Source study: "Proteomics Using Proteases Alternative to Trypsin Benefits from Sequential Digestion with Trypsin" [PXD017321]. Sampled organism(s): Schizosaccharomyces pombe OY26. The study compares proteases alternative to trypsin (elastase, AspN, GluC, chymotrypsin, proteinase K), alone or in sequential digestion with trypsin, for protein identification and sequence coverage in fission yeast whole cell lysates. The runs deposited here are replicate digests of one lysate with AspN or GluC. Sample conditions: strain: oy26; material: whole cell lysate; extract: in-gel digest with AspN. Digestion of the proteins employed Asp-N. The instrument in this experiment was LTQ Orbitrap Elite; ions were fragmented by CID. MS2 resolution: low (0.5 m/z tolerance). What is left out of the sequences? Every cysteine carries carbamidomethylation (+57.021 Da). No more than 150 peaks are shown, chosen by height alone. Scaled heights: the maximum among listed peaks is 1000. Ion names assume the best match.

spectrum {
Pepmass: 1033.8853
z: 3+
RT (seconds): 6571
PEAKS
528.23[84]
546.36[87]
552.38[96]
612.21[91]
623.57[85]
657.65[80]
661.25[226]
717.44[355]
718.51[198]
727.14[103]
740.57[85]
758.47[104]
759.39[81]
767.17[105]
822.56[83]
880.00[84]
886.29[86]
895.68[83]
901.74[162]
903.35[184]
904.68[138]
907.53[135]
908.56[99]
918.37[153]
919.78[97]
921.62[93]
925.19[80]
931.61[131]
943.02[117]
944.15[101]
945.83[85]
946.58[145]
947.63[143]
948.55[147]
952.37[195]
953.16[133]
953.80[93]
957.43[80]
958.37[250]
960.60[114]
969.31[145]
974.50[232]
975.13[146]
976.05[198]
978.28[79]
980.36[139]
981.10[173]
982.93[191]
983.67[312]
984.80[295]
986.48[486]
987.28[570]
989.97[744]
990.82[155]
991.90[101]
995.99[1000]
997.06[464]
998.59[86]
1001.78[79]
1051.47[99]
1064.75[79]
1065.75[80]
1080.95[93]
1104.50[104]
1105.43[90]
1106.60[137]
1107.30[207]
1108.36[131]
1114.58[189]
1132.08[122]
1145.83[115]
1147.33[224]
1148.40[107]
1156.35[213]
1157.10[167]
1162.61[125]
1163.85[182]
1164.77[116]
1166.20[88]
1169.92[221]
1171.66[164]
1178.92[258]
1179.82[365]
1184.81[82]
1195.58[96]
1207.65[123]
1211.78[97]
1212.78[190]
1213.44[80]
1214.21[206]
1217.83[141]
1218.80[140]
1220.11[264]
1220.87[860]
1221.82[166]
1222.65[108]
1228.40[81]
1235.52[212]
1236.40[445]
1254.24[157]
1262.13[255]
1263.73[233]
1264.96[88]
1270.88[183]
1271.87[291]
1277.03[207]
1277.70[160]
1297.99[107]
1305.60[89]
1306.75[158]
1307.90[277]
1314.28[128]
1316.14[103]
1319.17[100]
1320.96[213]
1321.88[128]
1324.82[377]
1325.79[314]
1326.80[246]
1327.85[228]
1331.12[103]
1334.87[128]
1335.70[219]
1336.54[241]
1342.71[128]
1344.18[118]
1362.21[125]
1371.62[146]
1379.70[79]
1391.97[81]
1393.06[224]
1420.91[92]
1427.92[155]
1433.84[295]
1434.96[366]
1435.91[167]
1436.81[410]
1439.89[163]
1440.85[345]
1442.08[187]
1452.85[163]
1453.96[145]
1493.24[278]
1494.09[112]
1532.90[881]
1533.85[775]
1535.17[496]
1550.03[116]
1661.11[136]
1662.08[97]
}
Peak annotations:
- 1179.82: y10
- 1342.71: y11
- 1439.89: y12
- 1236.40: y21^2
- 1393.06: y24^2
- 758.47: b7
- 921.62: b8
- 1263.73: b11
- 1433.84: b13
- 717.44: b13^2
- 1532.90: b14
- 767.17: b14^2
- 1661.11: b15
- 1156.35: b20^2
- 661.25: y6 or b12^2
- 995.99: y26^3 or b26^3
- 1493.24: y26^2 or b26^2
- 1533.85: b14 13C
- 1662.08: b15 13C
Interpretation: DSIEALEYVSRGLVKPYYKVQPFSTLP
Posterior probability: 0.99
Next best: none in contention
Modified residues: none; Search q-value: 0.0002; Source protein: Alcohol dehydrogenase (adh1, P00332); Precursor neutral mass: 3098.634 Da; Order not fixed by the main ion series: D1-I3, E4-L6, V9-R11, G12-L13, Y18-V20, Q21-P27